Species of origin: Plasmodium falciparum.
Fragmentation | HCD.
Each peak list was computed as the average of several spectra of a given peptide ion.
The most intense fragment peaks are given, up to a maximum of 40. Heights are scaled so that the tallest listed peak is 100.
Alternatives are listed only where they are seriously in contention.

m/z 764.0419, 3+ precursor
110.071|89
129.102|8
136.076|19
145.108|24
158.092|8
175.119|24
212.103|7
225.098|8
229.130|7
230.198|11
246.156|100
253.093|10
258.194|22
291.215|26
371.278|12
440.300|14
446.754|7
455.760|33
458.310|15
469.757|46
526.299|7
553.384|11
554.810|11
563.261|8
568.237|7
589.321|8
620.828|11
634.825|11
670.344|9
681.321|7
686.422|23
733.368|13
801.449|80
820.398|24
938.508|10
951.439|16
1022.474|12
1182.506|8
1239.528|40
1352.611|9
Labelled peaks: immonium H 110.071, whole tag 145.108, y1-NH3 158.092, y1 175.119, internal DH-CO 225.098, y2-NH3 229.130, a1 230.198, y2 246.156, internal DH 253.093, b1 258.194, b2 371.278, b3-H2O 440.300, b3 458.310, b7^2+ 469.757, b8^2+ 526.299, b4-H2O 553.384, b9^2+ 554.810, y5 563.261, b10^2+ 634.825, b11^2+ 670.344, b5 686.422, y7 733.368, b6 801.449, y8 820.398, b7 938.508, y9 951.439, y10 1022.474, y11 1182.506, y12 1239.528, y13 1352.611
Match: [iTRAQ4plex]-LLSIDDHIGC[Carbamidomethyl]AMSGLMADAR
Probability correct: 0.99
Alternatives: none in contention
Mods: an iTRAQ 4-plex tag on the N-terminus and carbamidomethylation on C10 | Elemental formula: C92[13C]3H160N27[15N]O31S3 | Theoretical neutral mass: 2289.1037 Da | Matched intensity: 84%